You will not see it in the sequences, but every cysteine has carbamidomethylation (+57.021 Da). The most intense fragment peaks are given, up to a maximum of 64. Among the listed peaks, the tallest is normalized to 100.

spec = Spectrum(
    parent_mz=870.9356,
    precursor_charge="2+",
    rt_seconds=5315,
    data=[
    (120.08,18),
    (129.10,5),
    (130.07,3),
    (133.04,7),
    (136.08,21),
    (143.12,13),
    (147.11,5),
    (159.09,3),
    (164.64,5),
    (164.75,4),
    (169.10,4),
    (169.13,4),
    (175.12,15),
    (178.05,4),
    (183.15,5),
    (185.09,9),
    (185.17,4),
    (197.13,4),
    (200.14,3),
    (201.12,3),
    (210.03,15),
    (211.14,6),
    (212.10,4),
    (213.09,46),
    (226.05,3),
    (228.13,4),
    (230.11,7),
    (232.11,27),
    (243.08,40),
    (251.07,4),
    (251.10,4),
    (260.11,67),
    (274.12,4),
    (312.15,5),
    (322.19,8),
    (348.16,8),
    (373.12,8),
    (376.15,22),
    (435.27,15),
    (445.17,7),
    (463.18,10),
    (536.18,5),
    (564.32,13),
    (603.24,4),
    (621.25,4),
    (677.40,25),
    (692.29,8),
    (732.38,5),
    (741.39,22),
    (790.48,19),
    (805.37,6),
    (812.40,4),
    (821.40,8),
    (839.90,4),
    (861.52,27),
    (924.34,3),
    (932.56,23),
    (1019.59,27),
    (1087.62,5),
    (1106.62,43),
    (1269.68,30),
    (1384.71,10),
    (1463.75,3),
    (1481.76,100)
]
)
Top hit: VCPDYSSAAILELFR
Conf.: near certain
Formula: C78H121N19O24S; Calculated monoisotopic mass: 1739.8553 Da; Precursor mass error: +0.8 ppm; Residues the ladder does not order: none
Annotation: 175.12 (y1) | 322.19 (y2) | 435.27 (y3) | 564.32 (y4) | 677.40 (y5) | 790.48 (y6) | 861.52 (y7) | 932.56 (y8) | 1019.59 (y9) | 1106.62 (y10) | 1269.68 (y11) | 1384.71 (y12) | 1481.76 (y13) | 741.39 (y13²⁺) | 821.40 (y14²⁺) | 260.11 (b2) | 1463.75 (y13-H2O) | 732.38 (y13-H2O²⁺) | 812.40 (y14-H2O²⁺) | 232.11 (a2) | 185.09 (int PD-CO) | 212.10 (int SAA-H2O) | 213.09 (int PD) | 230.11 (int SAA) | 251.10 (int YS) | 373.12 (int CPD) | 376.15 (int PDY) | 463.18 (int PDYS) | 536.18 (int CPDY) | 621.25 (int PDYSSA) | 120.08 (imm F) | 133.04 (imm C(cam)) | 136.08 (imm Y)

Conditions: Sample origin: Porites lobata. Conditions of this sample: material: coral fragment; extract: host S9 post-mitochondrial protein fraction, tryptic digest. Digestion of the proteins employed trypsin. Run on Q Exactive, fragmented with HCD.